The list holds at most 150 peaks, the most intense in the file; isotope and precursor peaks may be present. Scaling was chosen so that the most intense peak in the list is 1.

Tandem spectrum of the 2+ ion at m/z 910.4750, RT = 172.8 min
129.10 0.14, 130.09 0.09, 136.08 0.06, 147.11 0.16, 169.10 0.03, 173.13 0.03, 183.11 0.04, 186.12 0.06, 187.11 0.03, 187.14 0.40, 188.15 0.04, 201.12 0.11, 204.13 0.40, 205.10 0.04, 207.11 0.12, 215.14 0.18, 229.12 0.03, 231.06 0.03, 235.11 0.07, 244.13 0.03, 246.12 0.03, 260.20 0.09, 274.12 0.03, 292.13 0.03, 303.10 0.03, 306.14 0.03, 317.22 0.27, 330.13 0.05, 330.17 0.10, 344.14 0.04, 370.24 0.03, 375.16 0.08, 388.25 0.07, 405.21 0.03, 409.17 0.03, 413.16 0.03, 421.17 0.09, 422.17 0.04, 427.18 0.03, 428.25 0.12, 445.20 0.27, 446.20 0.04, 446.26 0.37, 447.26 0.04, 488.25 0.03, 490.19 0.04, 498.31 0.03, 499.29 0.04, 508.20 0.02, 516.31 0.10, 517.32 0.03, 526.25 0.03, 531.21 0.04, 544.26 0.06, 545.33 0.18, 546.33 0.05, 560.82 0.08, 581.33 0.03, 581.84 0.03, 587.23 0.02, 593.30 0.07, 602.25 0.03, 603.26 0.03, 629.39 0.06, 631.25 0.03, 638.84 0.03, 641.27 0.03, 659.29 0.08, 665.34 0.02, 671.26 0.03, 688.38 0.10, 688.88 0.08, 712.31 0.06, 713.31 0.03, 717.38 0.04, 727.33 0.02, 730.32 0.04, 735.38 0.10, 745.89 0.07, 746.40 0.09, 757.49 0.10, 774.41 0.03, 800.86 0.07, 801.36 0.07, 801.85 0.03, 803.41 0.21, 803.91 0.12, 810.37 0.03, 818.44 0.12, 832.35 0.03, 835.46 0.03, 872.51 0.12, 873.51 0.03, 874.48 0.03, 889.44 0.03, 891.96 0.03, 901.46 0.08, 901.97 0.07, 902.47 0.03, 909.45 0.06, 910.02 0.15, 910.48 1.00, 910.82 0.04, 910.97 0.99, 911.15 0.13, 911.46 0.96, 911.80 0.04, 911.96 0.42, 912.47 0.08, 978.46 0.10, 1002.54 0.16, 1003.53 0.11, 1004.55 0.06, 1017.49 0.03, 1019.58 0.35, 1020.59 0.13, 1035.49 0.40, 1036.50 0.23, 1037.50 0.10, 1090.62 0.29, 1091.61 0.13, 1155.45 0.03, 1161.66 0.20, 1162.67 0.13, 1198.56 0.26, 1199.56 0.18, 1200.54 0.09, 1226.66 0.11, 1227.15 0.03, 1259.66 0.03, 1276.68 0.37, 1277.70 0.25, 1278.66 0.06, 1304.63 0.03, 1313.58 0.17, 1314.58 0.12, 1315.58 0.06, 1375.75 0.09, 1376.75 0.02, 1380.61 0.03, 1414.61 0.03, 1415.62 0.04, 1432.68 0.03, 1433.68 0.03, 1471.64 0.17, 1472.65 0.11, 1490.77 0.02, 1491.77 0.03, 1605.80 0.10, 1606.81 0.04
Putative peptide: TLDDVDAAFDKIQQLK (99%)
Matched intensity: 48%
Bonds covered: 14 of 15
Residues whose order the peaks leave open: T1-L2
What each peak is: 129.10: y1-H2O; 130.09: y1-NH3; 147.11: y1; 187.14: a2; 188.15: a2 isotope; 215.14: b2; 229.12: int LD; 231.06: int DD; 244.13: int DK; 260.20: y2; 330.13: int DDV; 330.17: b3; 344.14: int LDD; 370.24: y3-H2O; 388.25: y3; 427.18: b4-H2O; 445.20: b4; 446.20: b4 isotope; 516.31: y4; 517.32: y4 isotope; 526.25: b5-H2O; 544.26: b5; 581.33: y10^2; 581.84: y10^2 isotope; 629.39: y5; 638.84: y11^2; 641.27: b6-H2O; 659.29: b6; 688.38: y12^2; 688.88: y12^2 isotope; 712.31: b7-H2O; 713.31: b7-H2O isotope; 730.32: b7; 745.89: y13^2; 746.40: y13^2 isotope; 757.49: y6; 801.36: b8; 803.41: y14^2; 803.91: y14^2 isotope; 872.51: y7; 873.51: y7 isotope; 901.46: prec-H2O^2; 910.48: prec^2; 910.97: prec^2 isotope; 1019.58: y8; 1020.59: y8 isotope; 1090.62: y9; 1161.66: y10; 1162.67: y10 isotope; 1259.66: y11-NH3; 1276.68: y11; 1277.70: y11 isotope; 1304.63: b12; 1375.75: y12; 1376.75: y12 isotope; 1432.68: b13; 1433.68: b13 isotope; 1490.77: y13; 1491.77: y13 isotope; 1605.80: y14; 1606.81: y14 isotope
Likely co-fragmented peptide: ISFGTDYGC[Carbamidomethyl]C[Carbamidomethyl]IVELGK, 2+, precursor 909.92. Ions: 201.12: b2; 204.13: y2; 317.22: y3; 405.21: b4; 446.26: y4; 545.33: y5; 818.44: y7; 978.46: y8; 1035.49: y9; 1198.56: y10; 1313.58: y11; 1471.64: y13

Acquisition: The material is from Homo sapiens. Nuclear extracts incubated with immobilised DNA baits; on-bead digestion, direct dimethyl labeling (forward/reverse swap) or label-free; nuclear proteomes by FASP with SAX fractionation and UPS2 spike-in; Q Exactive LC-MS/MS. Sample conditions: strain: K562; treatment: none (nuclear proteome); extract: nuclear extract, FASP digest; method: label-free, UPS2 spike-in. Fragmentation technique: HCD.